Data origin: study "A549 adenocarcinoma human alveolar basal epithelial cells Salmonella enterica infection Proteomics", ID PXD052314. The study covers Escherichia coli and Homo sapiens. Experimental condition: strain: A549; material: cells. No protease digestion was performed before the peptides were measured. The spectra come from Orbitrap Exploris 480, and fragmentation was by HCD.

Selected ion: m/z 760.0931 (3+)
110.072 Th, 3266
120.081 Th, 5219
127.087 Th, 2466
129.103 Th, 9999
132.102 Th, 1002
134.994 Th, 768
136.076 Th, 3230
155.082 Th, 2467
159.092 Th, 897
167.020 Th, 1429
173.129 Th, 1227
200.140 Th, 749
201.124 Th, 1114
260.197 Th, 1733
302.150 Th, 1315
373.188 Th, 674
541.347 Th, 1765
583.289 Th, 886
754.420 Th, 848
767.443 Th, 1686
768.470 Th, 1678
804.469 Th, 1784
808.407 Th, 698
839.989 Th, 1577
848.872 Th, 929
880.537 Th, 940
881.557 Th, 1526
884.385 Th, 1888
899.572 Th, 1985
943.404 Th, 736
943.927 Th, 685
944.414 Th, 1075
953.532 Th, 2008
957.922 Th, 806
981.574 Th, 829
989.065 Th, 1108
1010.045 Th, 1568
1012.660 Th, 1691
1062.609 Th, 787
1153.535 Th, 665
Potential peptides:
* GPFANIAHGNSSIIADRIALKL	0.99
PTMs: none
Calculated mass: 2277.2593 Da
Error: -0.8 ppm
Explained intensity: 53%
From protein: C-1-tetrahydrofolate synthase, cytoplasmic (MTHFD1, P11586)
Order taken from the database: G1-P2, N5-I6, G9-S12, A15-L20
Peak labels:
110.072 Th, 3266 (imm(H))
120.081 Th, 5219 (imm(F))
127.087 Th, 2466 (a2)
129.103 Th, 9999 (?)
132.102 Th, 1002 (y1)
134.994 Th, 768 (?)
136.076 Th, 3230 (?)
155.082 Th, 2467 (b2)
159.092 Th, 897 (?)
167.020 Th, 1429 (?)
173.129 Th, 1227 (internal-SI-28)
200.140 Th, 749 (?)
201.124 Th, 1114 (internal-SI)
260.197 Th, 1733 (y2)
302.150 Th, 1315 (b3)
373.188 Th, 674 (b4)
541.347 Th, 1765 (?)
583.289 Th, 886 (b6-17)
754.420 Th, 848 (precursor-17^3)
767.443 Th, 1686 (?)
768.470 Th, 1678 (?)
804.469 Th, 1784 (y15^2)
808.407 Th, 698 (b8)
839.989 Th, 1577 (y16^2)
848.872 Th, 929 (?)
880.537 Th, 940 (?)
881.557 Th, 1526 (y8-18)
884.385 Th, 1888 (?)
899.572 Th, 1985 (y8)
943.404 Th, 736 (?)
943.927 Th, 685 (?)
944.414 Th, 1075 (?)
953.532 Th, 2008 (?)
957.922 Th, 806 (?)
981.574 Th, 829 (?)
989.065 Th, 1108 (y19^2)
1010.045 Th, 1568 (b20^2)
1012.660 Th, 1691 (y9)
1062.609 Th, 787 (y20^2)
1153.535 Th, 665 (b12)